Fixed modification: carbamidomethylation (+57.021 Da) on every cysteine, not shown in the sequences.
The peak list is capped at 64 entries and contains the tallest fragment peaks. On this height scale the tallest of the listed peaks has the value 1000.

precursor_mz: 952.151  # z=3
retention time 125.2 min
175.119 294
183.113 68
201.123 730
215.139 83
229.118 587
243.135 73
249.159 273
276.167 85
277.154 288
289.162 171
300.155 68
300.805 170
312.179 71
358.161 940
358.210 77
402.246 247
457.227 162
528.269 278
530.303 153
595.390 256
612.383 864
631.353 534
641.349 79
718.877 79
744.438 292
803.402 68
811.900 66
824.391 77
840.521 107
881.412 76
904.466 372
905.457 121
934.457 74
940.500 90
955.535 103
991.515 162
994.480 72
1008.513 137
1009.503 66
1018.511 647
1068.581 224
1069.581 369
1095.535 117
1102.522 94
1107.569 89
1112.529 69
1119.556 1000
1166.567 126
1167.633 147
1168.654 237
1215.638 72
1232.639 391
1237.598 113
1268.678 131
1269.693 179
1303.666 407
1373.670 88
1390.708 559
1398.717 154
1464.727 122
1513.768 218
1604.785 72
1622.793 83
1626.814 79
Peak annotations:
175.119: y1+ +R
289.162: y2+ +N
402.246: y3+ +L
530.303: y4+ +Q
631.353: y5+ +T
744.438: y6+ +I
904.466: y7+ +C
1018.511: y8+ +N
1119.556: y9+ +T
1232.639: y10+ +L
1303.666: y11+ +A
1390.708: y12+ +S
1107.569: y19++
229.118: b2+ +DL
358.161: b3+ +E
457.227: b4+ +V
528.269: b5+ +A
641.349: b6+ +L
1237.598: b11+
1464.727: b13+ +NI
1622.793: b15+ +SA
811.900: b15++
1112.529: b20++
1102.522: y9-NH3+
1373.670: y12-NH3+
1604.785: b15-H2O+
803.402: b15-NH3++
201.123: a2+
215.139: int(LT)
243.135: int(LE)
300.155: int(EVA)
Candidates:
#1 DLEVALTHKDDNISALTNCITQLNR [0.99]
Elemental formula: C119H200N36O43S | Explained intensity: 62% | Source protein: MIA SH3 domain ER export factor 3 (Mia3, A0ABK0LMS4) | Residues: 1456-1480 | Neutral mass: 2853.431 Da

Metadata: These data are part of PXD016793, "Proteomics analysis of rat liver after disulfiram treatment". In terms of species, the sample is from Rattus norvegicus. Experimental condition: strain: Sprague-Dawley; material: liver; treatment: disulfiram; dose: 100 mg/kg body weight; medium: standard diet; time: 12 weeks. Proteins were proteolysed with trypsin. Mass spectrometer: Q Exactive. Fragmentation method: HCD.